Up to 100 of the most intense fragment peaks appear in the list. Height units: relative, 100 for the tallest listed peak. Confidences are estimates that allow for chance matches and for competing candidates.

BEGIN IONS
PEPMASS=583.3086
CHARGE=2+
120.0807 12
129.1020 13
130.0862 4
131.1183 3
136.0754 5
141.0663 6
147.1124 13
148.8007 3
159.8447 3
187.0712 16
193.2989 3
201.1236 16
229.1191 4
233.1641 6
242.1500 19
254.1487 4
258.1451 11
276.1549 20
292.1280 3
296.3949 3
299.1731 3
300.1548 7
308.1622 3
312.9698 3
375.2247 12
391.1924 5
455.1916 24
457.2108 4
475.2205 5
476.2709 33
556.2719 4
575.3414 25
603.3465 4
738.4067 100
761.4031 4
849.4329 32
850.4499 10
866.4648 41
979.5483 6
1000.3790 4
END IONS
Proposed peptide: ADLQYVTVEK - very high
Mods: none
Formula: C52H84N12O18
Explained intensity: 76%
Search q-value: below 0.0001
Source protein: Protein bark beetle isoform X1 (LOC113497470, A0A7E5VX16)
Residues: 1133-1142
Neutral mass: 1164.603 Da
Marked peaks: y6 738.4067, y7 866.4648, y4 476.2709, y7-NH3 849.4329, y5 575.3414, y2 276.1549, internal-LQ 242.1500, b2 187.0712, internal-VT 201.1236, y1 147.1124, y1-H2O 129.1020, y3 375.2247, y2-H2O 258.1451, b3 300.1548, y8 979.5483, Imm-Y 136.0754, y1-NH3 130.0862, internal-DL 229.1191, internal-QY 292.1280

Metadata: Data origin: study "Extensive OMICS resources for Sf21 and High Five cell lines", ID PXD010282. Species in the dataset: Spodoptera frugiperda and Trichoplusia ni. Experimental condition: strain: High Five; material: cells; extract: tryptic peptides, high pH reversed-phase prefractionated; method: MaxQuant Andromeda peak list, HCD FTMS. Enzymatic digestion was performed using trypsin. Note that fragments of known charge are reported as if singly charged.